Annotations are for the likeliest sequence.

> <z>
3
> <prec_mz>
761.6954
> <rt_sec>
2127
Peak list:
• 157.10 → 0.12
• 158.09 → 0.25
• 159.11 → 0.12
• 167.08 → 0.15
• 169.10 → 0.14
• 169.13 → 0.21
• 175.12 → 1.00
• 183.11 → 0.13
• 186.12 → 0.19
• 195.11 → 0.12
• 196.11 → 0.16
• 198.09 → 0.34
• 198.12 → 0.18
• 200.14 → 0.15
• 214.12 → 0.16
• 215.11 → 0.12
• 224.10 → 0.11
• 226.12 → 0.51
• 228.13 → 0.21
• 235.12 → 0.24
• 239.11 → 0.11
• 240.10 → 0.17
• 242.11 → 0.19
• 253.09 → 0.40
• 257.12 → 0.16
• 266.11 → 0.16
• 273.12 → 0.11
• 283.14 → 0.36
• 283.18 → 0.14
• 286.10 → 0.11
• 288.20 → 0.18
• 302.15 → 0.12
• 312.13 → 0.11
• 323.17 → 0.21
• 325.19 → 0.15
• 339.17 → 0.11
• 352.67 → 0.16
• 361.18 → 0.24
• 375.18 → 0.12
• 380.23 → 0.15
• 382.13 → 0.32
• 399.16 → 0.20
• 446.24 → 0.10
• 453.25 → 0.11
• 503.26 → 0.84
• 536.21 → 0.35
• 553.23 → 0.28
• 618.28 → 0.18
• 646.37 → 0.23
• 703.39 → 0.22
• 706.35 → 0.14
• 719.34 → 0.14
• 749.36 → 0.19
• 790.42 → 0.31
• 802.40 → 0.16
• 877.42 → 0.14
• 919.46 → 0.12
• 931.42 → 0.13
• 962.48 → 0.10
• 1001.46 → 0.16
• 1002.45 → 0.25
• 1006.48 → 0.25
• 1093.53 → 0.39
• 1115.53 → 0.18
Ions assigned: 175.12 = y(1), 195.11 = y(3) 2+, 446.24 = y(4), 503.26 = y(5), 618.28 = y(6), 719.34 = y(7), 253.09 = b(2), 749.36 = b(6), 375.18 = b(6) 2+, 877.42 = b(7), 158.09 = y(1)-NH3, 273.12 = y(2)-NH3, 931.42 = y(9)-CH4SO, 1002.45 = y(10)-CH4SO, 1115.53 = y(11)-CH4SO, 214.12 = GGV internal
Top hit: DHDK(+43.01)PIQQVIAEM(+15.99)TDGGVDR, 30%

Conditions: The peptides come from proteins digested with trypsin. For these spectra the fragmentation method was HCD.